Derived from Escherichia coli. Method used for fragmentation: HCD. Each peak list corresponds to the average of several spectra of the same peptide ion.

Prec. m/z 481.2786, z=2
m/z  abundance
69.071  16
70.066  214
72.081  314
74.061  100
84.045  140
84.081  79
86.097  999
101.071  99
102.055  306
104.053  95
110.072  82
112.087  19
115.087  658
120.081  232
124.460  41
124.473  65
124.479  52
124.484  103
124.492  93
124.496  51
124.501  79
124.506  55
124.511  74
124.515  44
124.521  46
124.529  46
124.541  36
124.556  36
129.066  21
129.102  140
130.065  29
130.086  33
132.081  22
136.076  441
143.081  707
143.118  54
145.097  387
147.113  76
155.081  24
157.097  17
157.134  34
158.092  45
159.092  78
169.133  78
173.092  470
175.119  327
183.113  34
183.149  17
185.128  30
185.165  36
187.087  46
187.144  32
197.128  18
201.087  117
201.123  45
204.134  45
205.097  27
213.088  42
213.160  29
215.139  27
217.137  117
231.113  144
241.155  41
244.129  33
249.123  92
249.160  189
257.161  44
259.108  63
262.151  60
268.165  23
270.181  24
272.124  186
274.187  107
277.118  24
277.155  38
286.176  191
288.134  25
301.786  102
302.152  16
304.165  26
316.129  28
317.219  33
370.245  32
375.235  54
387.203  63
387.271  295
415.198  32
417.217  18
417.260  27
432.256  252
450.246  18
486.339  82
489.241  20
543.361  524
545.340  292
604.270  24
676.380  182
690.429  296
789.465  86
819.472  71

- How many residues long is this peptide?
  Its length is 9 residues.

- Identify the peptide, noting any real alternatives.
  {"TALMLGISR": "high"}

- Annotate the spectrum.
  175.119	y(1)
262.151	y(2)
375.235	y(3)
432.256	y(4)
545.340	y(5)
676.380	y(6)
789.465	y(7)
173.092	b(2)
286.176	b(3)
417.217	b(4)
158.092	y(1)-NH3
155.081	b(2)-H2O
268.165	b(3)-H2O
74.061	a(1)
145.097	a(2)
302.152	MLG internal
86.097	imm. L/I
104.053	imm. M
112.087	imm. R-NH3

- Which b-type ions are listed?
  b2, b3 and b4.

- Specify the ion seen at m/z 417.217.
  m/z 417.217 is labelled b(4), which refers to the first 4 residues (TALM), charge 1+.

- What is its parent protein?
  Regulatory protein AtoC (atoC, Q06065), residues 436 to 444.